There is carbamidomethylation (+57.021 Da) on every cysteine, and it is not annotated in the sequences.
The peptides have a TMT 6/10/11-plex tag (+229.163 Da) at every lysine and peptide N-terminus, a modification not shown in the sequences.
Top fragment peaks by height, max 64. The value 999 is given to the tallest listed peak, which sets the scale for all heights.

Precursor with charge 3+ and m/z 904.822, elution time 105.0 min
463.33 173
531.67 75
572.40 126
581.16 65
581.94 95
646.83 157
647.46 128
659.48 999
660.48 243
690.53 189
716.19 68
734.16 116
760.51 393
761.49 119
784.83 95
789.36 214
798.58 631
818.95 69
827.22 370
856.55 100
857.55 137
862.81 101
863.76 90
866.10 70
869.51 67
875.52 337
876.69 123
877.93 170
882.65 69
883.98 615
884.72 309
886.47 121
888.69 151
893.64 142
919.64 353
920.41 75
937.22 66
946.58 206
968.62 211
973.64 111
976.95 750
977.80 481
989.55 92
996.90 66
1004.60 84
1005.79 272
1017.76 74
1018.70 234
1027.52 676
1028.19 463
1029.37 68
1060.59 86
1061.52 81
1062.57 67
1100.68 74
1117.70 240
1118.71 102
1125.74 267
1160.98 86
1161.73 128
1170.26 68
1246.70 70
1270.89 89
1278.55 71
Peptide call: KGSMISVMSSEGNADTPVSK
Probability: 99%
Modifications: only the fixed ones
Elemental formula: C106[13C]12H201N26[15N]3O38S2
Calculated mass: 2711.4442 Da
Species: Homo sapiens
Neutral mass: 2711.444 Da
Labelled peaks: 659.48 is y4, 976.95 is b15^2, 1027.52 is b16^2, 798.58 is b11^2, 883.98 is b13^2, 760.51 is y5, 827.22 is b12^2, 919.64 is b14^2, 875.52 is y6, 1125.74 is b18^2, 660.48 is y4 M+1, 1117.70 is y9, 1018.70 is b16-H2O^2, 946.58 is y7, 690.53 is b9^2, 463.33 is y2, 646.83 is b8^2, 857.55 is y6-H2O, 1161.73 is b7, 876.69 is y6 M+1, 761.49 is y5 M+1, 734.16 is b10^2, 1118.71 is y9 M+1, 1060.59 is y8, 1100.68 is y9-NH3, 1246.70 is y10, 869.51 is y15^2

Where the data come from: Species: Homo sapiens. Digestion: trypsin. These are CID spectra acquired on Orbitrap Fusion. Expect fragment mass errors of up to 0.5 m/z.